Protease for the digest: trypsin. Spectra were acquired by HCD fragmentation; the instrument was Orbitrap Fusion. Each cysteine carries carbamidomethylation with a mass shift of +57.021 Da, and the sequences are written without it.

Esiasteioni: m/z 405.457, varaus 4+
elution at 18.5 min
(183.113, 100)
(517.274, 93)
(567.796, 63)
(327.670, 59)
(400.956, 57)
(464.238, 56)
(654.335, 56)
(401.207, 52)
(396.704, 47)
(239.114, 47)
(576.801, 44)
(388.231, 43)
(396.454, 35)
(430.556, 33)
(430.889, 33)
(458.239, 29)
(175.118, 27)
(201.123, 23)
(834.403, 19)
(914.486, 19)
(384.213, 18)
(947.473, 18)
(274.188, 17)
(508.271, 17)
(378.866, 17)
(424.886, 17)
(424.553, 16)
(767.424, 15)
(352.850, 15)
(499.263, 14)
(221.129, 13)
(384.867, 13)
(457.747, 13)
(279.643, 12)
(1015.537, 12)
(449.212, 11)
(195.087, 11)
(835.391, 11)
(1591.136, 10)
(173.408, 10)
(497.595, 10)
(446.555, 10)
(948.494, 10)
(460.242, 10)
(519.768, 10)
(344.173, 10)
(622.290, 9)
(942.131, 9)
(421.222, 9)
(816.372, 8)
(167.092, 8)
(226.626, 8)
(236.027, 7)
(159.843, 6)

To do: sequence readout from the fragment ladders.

The precursor sits at m/z 405.457 with charge 4+, so the neutral mass is 1617.799 Da.

y ladder (C-terminus first), start = water + proton (19.018):
y1 175.118: +156.100 = R
y2 274.188: +99.070 = V
y3 388.231: +114.043 = N
y4 517.274: +129.043 = E
y5 654.335: +137.061 = H
y6 767.424: +113.089 = L/I
y7 914.486: +147.062 = F
y8 1015.537: +101.051 = T
Intact peptide (MH+) less the final y ion: 603.27 = a gap of unknown composition

These steps get as far as (603.27 Da)TFLHENVR, leaving the gaps open. Each L may be isoleucine.

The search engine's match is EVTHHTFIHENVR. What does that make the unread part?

Gap 603.27 -> EVTHH (603.277)
The peptide's calculated mass is 1617.801 Da.

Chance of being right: 99%
Assigned peaks: 175.118 (y1) | 201.123 (a2) | 239.114 (internal TH) | 274.188 (y2) | 327.670 (y5²⁺) | 384.213 (y6²⁺) | 384.867 (y9³⁺) | 388.231 (y3) | 400.956 (precursor-H2O⁴⁺) | 401.207 (precursor-H2O⁴⁺ iso1) | 430.556 (y10³⁺) | 430.889 (y10³⁺ iso1) | 449.212 (b11³⁺) | 457.747 (y7²⁺) | 464.238 (y11³⁺) | 499.263 (y4-H2O) | 508.271 (y8²⁺) | 517.274 (y4) | 567.796 (y9-H2O²⁺) | 576.801 (y9²⁺) | 654.335 (y5) | 767.424 (y6) | 914.486 (y7) | 947.473 (b8-H2O) | 1015.537 (y8)